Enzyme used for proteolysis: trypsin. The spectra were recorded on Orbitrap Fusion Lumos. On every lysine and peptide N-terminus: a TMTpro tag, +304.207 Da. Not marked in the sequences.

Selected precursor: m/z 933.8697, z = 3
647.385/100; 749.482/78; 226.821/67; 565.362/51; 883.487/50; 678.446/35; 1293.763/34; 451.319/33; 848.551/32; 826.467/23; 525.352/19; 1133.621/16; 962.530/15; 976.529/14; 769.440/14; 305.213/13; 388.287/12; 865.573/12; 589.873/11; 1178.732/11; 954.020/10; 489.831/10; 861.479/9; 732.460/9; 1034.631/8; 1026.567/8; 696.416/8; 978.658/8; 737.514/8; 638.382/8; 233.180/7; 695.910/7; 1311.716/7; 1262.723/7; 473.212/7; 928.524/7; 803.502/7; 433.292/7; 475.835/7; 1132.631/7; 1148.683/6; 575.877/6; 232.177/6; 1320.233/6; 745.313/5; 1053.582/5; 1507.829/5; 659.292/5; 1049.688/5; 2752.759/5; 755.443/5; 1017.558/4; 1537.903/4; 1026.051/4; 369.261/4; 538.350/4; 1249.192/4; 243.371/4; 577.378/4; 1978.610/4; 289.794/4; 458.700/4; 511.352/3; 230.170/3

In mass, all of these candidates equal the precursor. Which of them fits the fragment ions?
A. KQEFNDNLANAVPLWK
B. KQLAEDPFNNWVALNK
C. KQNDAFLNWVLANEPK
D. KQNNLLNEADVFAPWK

Best fit: B
Match counts for b and y ions: 5 for A, 26 for B, 5 for C and 5 for D.

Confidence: 99%
Ion assignments: y1 +K at 451.32 | y2 +N at 565.36 | y3 +L at 678.45 | y4 +A at 749.48 | y5 +V at 848.55 | y6 +W at 1034.63 | y7 +N at 1148.68 | y8 +N at 1262.72 | b1 +K at 737.51 | b1^2 at 369.26 | b2 +Q at 865.57 | b2^2 at 433.29 | b3 +L at 978.66 | b3^2 at 489.83 | b4 +A at 1049.69 | b4^2 at 525.35 | b5 +E at 1178.73 | b5^2 at 589.87 | b6 +D at 1293.76 | b6^2 at 647.39 | b7^2 +P at 695.91 | b8^2 +F at 769.44 | b9^2 +N at 826.47 | b10^2 +N at 883.49 | b11^2 +W at 976.53 | b12^2 +V at 1026.05 | y4-NH3 at 732.46 | b6-H2O^2 at 638.38 | b12-NH3^2 at 1017.56 | internal-PFNN at 473.21 | internal-PFNNW at 659.29 | cleaved tag at 305.21 | b7^2 isotope at 696.42